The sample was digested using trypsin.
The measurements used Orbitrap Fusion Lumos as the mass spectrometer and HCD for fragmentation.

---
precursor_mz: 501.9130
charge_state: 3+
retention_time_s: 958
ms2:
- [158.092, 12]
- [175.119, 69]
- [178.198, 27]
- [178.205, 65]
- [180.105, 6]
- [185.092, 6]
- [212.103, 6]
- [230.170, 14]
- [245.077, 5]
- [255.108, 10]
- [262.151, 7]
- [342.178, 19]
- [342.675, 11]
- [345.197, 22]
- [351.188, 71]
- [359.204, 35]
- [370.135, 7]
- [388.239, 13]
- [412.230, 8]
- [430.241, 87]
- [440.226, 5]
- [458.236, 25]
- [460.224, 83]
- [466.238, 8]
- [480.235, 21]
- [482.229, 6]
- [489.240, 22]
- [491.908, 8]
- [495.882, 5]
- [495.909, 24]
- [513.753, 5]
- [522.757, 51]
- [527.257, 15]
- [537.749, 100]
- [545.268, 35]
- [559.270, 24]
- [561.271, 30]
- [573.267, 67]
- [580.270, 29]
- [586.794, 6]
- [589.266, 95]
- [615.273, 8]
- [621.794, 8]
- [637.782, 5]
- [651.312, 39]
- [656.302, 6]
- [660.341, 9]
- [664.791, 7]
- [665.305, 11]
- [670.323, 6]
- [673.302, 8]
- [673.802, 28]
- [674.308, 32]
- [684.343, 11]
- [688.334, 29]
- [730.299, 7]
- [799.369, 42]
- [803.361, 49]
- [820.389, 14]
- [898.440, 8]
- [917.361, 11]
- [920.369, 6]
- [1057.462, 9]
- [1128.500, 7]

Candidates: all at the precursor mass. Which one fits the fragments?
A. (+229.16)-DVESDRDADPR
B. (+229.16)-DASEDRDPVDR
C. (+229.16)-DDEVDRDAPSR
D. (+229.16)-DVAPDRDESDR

(+229.16)-DDEVDRDAPSR, candidate C.

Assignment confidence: firm
Assignments:
158.09 y1-NH3
175.12 y1
180.11 y3++
185.09 PS internal
230.17 whole tag
245.08 DE internal
262.15 y2
342.18 y3-NH3
342.68 y6-NH3++
345.20 b1
351.19 y6++
359.20 y3
412.23 y4-H2O
430.24 y4
440.23 RDAP internal
458.24 y8++
460.22 b2
480.24 b6++
495.91 prec-H2O+++
513.75 y9-H2O++
522.76 y9++
527.26 y5-H2O
537.75 b7++
545.27 y5
561.27 a3
573.27 b8++
580.27 y10++
589.27 b3
621.79 b9++
656.30 b10-H2O++
660.34 a4
665.31 b10++
670.32 b4-H2O
684.34 y6-NH3
688.33 b4
799.37 y7-NH3
803.36 b5
898.44 y8-NH3
1057.46 b7-NH3
1128.50 b8-NH3